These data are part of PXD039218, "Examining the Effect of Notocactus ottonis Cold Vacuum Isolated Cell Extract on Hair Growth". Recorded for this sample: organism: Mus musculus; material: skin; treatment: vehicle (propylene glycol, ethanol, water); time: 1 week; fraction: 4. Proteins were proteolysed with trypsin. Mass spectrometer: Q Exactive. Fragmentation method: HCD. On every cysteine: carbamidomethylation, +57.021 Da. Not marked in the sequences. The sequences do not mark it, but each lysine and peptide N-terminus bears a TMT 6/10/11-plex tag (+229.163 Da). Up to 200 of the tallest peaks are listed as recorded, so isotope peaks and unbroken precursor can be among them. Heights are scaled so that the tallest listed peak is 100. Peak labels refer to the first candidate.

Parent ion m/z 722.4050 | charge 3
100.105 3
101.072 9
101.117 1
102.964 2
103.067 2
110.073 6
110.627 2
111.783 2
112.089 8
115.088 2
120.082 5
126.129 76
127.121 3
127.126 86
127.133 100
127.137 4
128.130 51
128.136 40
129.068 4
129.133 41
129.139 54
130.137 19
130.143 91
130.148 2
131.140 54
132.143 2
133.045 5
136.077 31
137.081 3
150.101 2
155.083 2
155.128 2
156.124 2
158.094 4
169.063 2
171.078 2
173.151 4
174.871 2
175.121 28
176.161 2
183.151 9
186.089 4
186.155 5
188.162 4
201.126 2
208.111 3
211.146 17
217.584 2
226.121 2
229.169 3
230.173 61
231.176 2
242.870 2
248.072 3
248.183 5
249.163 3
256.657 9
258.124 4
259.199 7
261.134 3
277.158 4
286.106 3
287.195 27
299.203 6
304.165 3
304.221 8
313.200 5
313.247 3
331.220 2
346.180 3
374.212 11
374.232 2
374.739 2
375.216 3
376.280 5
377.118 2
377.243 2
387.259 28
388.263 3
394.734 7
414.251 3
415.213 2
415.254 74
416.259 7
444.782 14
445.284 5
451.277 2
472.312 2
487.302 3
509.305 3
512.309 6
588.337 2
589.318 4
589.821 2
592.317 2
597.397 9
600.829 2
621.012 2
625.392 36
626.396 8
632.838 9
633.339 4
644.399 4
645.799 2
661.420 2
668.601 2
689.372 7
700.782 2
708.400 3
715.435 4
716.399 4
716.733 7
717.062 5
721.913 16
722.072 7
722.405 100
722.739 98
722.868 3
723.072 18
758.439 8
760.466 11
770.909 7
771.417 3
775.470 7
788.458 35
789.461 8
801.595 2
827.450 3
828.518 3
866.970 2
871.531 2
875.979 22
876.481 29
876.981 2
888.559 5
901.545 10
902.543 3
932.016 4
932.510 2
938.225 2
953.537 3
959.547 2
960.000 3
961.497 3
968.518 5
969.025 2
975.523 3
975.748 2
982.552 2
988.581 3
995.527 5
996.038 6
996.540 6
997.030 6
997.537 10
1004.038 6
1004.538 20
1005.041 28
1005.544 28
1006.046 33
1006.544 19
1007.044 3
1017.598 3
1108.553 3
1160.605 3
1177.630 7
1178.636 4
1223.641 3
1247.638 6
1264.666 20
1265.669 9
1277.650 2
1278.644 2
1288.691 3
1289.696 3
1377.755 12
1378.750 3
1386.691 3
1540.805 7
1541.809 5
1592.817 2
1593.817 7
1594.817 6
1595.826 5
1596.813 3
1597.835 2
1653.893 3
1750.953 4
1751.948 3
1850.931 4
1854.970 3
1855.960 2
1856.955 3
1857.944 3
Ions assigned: 101.072: imm. Q, 112.089: imm. R-NH3, 126.129: reporter ion, 127.121: reporter ion, 127.126: reporter ion, 127.133: reporter ion, 127.137: reporter ion, 128.130: reporter ion, 128.136: reporter ion, 129.133: reporter ion, 129.139: reporter ion, 130.137: reporter ion, 130.143: reporter ion, 130.148: reporter ion, 131.140: reporter ion, 132.143: reporter ion iso1, 133.045: imm. C(cam), 136.077: imm. Y, 137.081: imm. Y iso1, 158.094: y1-NH3, 175.121: y1, 183.151: internal-PL-CO, 201.126: internal-LS, 211.146: internal-PL, 226.121: internal-QP, 230.173: whole tag, 231.176: whole tag iso1, 248.072: internal-SC, 249.163: internal-LY-CO, 259.199: a1, 277.158: internal-LY, 287.195: b1, 304.165: y2, 331.220: y3++, 374.212: internal-PLY, 375.216: internal-PLY iso1, 377.118: internal-SCE, 387.259: a2, 388.263: a2 iso1, 415.254: b2, 416.259: b2 iso1, 444.782: y5++, 445.284: y5++ iso1, 472.312: internal-NK, 509.305: y6++, 512.309: b3, 589.318: y7++, 589.821: y7++ iso1, 597.397: a4, 625.392: b4, 626.396: b4 iso1, 632.838: y8++, 633.339: y8++ iso1, 644.399: y3-NH3, 661.420: y3, 689.372: y9++, 716.399: precursor-H2O+++, 716.733: precursor-NH3+++, 717.062: precursor-NH3+++ iso1, 722.405: precursor+++, 722.739: precursor+++ iso1, 723.072: precursor+++ iso2, 758.439: y4-NH3, 760.466: a5, 770.909: y10++, 771.417: y10++ iso1, 775.470: y4, 788.458: b5, 789.461: b5 iso1, 827.450: y11++, 866.970: y12-H2O++, 871.531: y5-NH3, 875.979: y12++, 876.481: y12++ iso1, 876.981: y12++ iso2, 888.559: y5, 901.545: b6, 902.543: b6 iso1, 988.581: b7, 1017.598: y6, 1160.605: y7-NH3, 1177.630: y7, 1178.636: y7 iso1, 1247.638: y8-NH3, 1264.666: y8, 1265.669: y8 iso1, 1277.650: b9, 1278.644: b9 iso1, 1377.755: y9, 1378.750: y9 iso1, 1540.805: y10, 1541.809: y10 iso1, 1653.893: y11, 1750.953: y12, 1751.948: y12 iso1
Leading candidate: GQPLYLSCELNKER - 99%
Molecular formula: C89[13C]8H159N23[15N]2O28S
Precursor error: +9.9 ppm
Intensity explained: 77%
Bond coverage: 13 of 13
Source protein: Titin (Ttn, A2ASS6)
Protein positions: 13016-13029
Neutral mass: 2164.193 Da